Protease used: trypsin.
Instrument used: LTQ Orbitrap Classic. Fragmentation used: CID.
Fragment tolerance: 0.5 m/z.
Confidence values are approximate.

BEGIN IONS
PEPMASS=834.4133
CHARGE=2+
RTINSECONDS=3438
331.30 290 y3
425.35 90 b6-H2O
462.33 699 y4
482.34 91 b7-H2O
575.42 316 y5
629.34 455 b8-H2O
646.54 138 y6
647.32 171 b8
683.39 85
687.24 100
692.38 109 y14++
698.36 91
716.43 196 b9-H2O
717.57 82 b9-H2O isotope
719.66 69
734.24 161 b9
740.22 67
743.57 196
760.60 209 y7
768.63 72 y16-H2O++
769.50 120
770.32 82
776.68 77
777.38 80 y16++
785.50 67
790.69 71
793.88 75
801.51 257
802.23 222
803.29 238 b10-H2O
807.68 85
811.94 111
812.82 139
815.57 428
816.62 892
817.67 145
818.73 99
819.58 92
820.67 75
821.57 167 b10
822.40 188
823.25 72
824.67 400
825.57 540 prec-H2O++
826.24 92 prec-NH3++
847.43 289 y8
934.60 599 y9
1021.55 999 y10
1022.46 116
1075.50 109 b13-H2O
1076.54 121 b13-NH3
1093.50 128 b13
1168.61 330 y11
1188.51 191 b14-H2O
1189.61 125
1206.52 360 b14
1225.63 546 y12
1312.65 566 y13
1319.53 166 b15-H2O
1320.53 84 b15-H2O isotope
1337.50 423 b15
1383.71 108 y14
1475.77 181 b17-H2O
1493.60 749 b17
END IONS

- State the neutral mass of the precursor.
  The expression (m/z − 1.00728) × 2 evaluates to 1666.812 Da.

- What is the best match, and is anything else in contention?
  GGGLASGFSSSNAIMGVR 99%

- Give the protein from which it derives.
  Protein-export membrane protein SecG (secG, A0A173U5I1), residues 27 to 44.

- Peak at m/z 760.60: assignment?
  The ion at m/z 760.60 is y7, corresponding to the last 7 residues (NAIMGVR), charge 1+.

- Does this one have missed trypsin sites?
  There are none.

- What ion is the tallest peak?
  The ion y10 gives the peak at m/z 1021.55; it corresponds to the last 10 residues (SSSNAIMGVR), charge 1+.